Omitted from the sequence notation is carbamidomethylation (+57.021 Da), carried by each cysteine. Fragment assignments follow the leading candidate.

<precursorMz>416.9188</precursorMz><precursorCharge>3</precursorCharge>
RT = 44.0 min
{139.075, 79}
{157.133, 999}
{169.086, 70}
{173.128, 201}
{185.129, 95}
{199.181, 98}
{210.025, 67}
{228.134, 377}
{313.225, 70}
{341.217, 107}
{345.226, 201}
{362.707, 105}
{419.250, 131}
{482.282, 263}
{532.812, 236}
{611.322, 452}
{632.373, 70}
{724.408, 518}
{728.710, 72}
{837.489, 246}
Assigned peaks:
157.133  a2
185.129  b2
228.134  IGG internal
341.217  IGGL internal
345.226  y3
362.707  y6^2+
419.250  y7^2+
482.282  y4
532.812  y10^2+
611.322  y5
724.408  y6
837.489  y7
Best match: AIGGLLLEHGLR - 99%
Modified residues: none
Precursor mass error: -0.3 ppm
Explained intensity: 84%
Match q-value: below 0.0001
Protein match: DUF1841 family protein (RAM_00900, A0A9R0NQC0)
Location: 279-290
Taxon: Amycolatopsis mediterranei
Order taken from the database: A1-I2, G3-L5, G10-R12

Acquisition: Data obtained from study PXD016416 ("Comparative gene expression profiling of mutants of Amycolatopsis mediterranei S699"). The sample derives from Amycolatopsis mediterranei S699. Sample conditions: material: cells. The proteins underwent trypsin digestion. These spectra were measured on Q Exactive.